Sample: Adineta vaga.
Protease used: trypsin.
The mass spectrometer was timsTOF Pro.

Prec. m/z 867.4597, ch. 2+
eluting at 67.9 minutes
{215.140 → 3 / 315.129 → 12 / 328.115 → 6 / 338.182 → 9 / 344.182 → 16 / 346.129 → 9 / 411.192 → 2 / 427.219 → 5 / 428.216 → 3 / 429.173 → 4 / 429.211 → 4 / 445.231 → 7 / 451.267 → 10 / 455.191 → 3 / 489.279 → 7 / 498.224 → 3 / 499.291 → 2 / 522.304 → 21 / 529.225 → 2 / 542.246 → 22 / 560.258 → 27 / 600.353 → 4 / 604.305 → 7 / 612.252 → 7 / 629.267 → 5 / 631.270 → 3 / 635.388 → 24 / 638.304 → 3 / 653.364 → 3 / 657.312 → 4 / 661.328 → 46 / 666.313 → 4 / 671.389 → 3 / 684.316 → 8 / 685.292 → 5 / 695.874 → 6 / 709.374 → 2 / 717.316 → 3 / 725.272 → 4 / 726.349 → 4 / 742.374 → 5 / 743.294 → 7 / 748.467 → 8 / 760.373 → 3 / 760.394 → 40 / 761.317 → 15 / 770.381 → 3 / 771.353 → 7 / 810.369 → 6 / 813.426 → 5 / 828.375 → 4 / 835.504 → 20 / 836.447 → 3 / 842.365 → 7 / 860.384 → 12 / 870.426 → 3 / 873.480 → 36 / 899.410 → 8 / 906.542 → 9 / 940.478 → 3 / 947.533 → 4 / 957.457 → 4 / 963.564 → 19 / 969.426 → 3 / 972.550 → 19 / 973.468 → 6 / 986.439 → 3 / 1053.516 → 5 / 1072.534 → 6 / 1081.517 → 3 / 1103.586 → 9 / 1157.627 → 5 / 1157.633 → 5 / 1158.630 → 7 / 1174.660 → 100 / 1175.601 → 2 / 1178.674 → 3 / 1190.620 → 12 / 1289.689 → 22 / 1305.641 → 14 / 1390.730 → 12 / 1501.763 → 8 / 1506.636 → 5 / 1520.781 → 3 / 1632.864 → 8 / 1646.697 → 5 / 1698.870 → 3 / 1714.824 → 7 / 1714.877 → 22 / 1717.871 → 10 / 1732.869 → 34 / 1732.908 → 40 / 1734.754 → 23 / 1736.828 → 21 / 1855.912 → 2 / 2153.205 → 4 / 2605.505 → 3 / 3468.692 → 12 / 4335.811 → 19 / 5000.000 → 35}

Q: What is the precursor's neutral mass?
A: 1732.905 Da, from (m/z − 1.00728) × 2.

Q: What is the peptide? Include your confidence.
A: {"TIETDPNGASILAIYR": 0.99}

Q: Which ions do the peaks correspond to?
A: {"338.182": "y2", "451.267": "y3", "522.304": "y4", "635.388": "y5", "748.467": "y6", "835.504": "y7", "906.542": "y8", "963.564": "y9", "1174.660": "y11", "1289.689": "y12", "1390.730": "y13", "695.874": "y13++", "760.394": "y14++", "1632.864": "y15", "215.140": "b2", "344.182": "b3", "445.231": "b4", "560.258": "b5", "657.312": "b6", "771.353": "b7", "828.375": "b8", "899.410": "b9", "986.439": "b10", "1157.633": "y11-NH3", "1501.763": "y14-H2O", "427.219": "b4-H2O", "542.246": "b5-H2O", "810.369": "b8-H2O", "969.426": "b10-NH3", "1081.517": "b11-H2O"}
Likely interfering peptide: ANEIDSMVLVGDVTNR (2+, m/z 866.93): b3 315.129, b4 428.216, y4 489.279, y5 604.305, y6 661.328, b7 761.317, b8 860.384, y8 873.480, y9 972.550, b9 973.468, b10 1072.534, y10 1103.586, y11 1190.620, y12 1305.641